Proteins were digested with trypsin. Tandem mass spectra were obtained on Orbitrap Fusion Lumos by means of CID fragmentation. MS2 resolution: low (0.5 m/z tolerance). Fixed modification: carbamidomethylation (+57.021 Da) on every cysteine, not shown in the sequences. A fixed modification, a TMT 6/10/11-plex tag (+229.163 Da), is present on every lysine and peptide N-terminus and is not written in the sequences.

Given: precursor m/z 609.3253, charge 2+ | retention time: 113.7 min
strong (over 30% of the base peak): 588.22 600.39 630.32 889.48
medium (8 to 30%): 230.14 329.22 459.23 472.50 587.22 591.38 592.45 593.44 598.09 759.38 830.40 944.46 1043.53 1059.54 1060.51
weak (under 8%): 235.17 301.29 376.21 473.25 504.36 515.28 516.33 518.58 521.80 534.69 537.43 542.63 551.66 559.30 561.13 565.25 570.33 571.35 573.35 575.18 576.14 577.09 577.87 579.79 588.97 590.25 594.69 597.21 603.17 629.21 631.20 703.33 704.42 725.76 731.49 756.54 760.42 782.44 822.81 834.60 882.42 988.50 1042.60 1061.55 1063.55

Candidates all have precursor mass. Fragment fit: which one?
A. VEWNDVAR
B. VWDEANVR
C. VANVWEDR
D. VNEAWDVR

It is B, VWDEANVR.

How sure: confident
Fragment annotation:
- y5, 588.22
- b3, 630.32
- prec-H2O++, 600.39
- y7, 889.48
- b4, 759.38
- y4, 459.23
- b6, 944.46
- y4++, 230.14
- b1, 329.22
- b7, 1043.53
- b5, 830.40
- y6, 703.33
- a1, 301.29
- b3 iso1, 631.20
- b2, 515.28
- y5-H2O, 570.33
- b4 iso1, 760.42
- y6 iso1, 704.42